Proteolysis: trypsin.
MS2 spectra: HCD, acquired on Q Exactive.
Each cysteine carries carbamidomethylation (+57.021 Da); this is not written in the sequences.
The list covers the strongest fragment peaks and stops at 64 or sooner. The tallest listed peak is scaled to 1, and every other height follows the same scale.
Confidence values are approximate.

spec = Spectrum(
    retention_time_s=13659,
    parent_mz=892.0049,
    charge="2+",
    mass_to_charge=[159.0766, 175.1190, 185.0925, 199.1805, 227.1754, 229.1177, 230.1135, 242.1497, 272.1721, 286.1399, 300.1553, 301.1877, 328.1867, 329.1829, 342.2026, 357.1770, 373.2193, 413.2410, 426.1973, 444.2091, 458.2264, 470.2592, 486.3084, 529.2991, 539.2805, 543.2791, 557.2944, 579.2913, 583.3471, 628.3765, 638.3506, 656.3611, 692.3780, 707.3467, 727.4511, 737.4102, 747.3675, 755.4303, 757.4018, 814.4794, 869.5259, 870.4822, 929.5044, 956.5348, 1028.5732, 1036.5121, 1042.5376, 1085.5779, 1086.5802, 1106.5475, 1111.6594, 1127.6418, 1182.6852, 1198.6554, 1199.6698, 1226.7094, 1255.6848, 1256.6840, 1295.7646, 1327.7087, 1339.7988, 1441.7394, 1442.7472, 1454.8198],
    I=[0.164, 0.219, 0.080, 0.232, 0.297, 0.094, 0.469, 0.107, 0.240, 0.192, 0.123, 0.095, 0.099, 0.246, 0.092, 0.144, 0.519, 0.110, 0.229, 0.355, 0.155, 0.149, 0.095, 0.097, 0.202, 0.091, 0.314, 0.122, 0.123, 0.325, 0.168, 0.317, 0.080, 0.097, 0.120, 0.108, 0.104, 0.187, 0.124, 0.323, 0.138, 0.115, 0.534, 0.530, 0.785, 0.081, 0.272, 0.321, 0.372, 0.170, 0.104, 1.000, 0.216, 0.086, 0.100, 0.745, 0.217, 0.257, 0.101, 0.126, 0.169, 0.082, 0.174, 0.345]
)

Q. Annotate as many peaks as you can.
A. 175.1190: y1, 272.1721: y2, 373.2193: y3, 486.3084: y4, 628.3765: y6, 727.4511: y7, 814.4794: y8, 929.5044: y9, 1028.5732: y10, 1127.6418: y11, 1226.7094: y12, 1339.7988: y13, 1454.8198: y14, 159.0766: b2, 230.1135: b3, 329.1829: b4, 444.2091: b5, 557.2944: b6, 656.3611: b7, 755.4303: b8, 426.1973: b5-H2O, 539.2805: b6-H2O, 638.3506: b7-H2O, 301.1877: a4, 529.2991: a6, 229.1177: int DI, 242.1497: int AAV, 286.1399: int AVD, 328.1867: int VDI, 357.1770: int AAVD, 413.2410: int VVVD

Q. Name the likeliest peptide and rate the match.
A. SAAVDIVVVDSVAALTPR, near certain, 99%

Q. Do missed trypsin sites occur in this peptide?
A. No site was missed.

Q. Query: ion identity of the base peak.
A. The annotation at m/z 1127.6418 is y11, which stands for the last 11 residues (VVDSVAALTPR), charge 1+.

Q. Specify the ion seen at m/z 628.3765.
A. The ion observed at m/z 628.3765 is y6. It represents the last 6 residues (AALTPR), charge 1+.

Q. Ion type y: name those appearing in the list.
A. y1, y2, y3, y4, y6, y7, y8, y9, y10, y11, y12, y13 and y14.